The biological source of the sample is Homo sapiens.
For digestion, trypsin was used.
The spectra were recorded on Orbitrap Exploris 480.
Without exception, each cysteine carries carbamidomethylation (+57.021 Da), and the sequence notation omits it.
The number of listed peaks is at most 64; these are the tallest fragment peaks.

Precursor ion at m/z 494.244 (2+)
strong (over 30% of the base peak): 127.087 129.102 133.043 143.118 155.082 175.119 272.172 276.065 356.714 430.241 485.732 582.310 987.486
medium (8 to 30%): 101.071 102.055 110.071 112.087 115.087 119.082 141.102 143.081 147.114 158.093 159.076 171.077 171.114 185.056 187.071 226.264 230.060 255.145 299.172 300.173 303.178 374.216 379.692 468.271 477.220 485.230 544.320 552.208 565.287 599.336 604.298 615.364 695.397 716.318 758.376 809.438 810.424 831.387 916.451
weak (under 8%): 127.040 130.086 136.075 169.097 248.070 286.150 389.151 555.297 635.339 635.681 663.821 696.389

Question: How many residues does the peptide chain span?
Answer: Residues: 8.

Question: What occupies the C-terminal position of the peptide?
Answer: R = arginine.

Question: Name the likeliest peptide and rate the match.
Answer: CDLNGRPR (prob. 95%)

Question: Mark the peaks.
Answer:
m/z 356.714: y6^2
m/z 276.065: b2
m/z 175.119: y1
m/z 133.043: a1
m/z 582.310: y5-17
m/z 272.172: y2
m/z 485.732: precursor-17^2
m/z 987.486: precursor
m/z 695.397: y6-17
m/z 468.271: y4-17
m/z 810.424: y7-17
m/z 112.087: immonium R-17
m/z 716.318: b6
m/z 599.336: y5
m/z 255.145: y2-17
m/z 158.093: y1-17
m/z 300.173: y5^2
m/z 809.438: y7-18
m/z 389.151: b3
m/z 248.070: a2

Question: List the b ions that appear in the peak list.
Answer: b2, b3 and b6.

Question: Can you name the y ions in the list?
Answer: y1, y2, y5 and y6.

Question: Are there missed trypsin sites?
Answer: No missed sites.